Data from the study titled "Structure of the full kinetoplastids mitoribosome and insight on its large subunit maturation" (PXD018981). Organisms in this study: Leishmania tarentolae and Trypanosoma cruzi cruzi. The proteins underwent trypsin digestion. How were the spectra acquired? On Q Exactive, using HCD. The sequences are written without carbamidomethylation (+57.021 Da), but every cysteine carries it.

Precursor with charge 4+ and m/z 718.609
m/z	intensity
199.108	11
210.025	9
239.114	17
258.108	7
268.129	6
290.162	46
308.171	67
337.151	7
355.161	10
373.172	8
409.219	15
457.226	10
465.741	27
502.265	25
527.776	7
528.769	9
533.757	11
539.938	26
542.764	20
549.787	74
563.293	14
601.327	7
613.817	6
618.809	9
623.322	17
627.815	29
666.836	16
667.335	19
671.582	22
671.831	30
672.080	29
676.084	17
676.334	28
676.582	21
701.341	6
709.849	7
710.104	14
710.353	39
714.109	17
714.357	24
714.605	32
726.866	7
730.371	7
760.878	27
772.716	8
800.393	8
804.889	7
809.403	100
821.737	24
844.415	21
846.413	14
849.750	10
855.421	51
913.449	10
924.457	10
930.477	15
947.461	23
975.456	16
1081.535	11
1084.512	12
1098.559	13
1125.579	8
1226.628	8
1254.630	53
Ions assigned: 930.477 -> y9 | 465.741 -> y9 2+ | 1098.559 -> y11 | 549.787 -> y11 2+ | 623.322 -> y12 2+ | 666.836 -> y13 2+ | 710.353 -> y14 2+ | 760.878 -> y15 2+ | 809.403 -> y16 2+ | 539.938 -> y16 3+ | 772.716 -> y22 3+ | 821.737 -> y23 3+ | 855.421 -> y24 3+ | 676.084 -> y25 4+ | 308.171 -> b3 | 409.219 -> b4 | 527.776 -> b9 2+ | 1125.579 -> b10 | 563.293 -> b10 2+ | 1254.630 -> b11 | 627.815 -> b11 2+ | 726.866 -> b13 2+ | 913.449 -> y9-NH3 | 457.226 -> y9-NH3 2+ | 1081.535 -> y11-NH3 | 701.341 -> y14-H2O 2+ | 800.393 -> y16-H2O 2+ | 290.162 -> b3-H2O | 618.809 -> b11-H2O 2+ | 667.335 -> b12-H2O 2+ | 804.889 -> b15-H2O 2+ | 1226.628 -> a11 | 714.109 -> precursor-H2O 4+ | 714.357 -> precursor-NH3 4+ | 199.108 -> int(PT) | 239.114 -> int(HT) | 373.172 -> int(PTSS) | 676.334 -> y25 4+ iso1 | 676.582 -> y25 4+ iso2 | 714.605 -> precursor-NH3 4+ iso1
Top hit: GLHTFIRDNAEPTSSFPAPSAATGRDR
Match probability: 90%
PTMs: none
Chemical formula: C123H191N39O41
Monoisotopic mass: 2870.4060 Da
Matched intensity: 74%
Cleavages seen: 13 of 26
Protein: Uncharacterized protein (LtaPh_2719700, A0A640KKQ5)
Protein's organism: Leishmania tarentolae
Precursor neutral mass: 2870.407 Da
Order taken from the database: G1-L2, I6-N9, P17-A18, P19-R27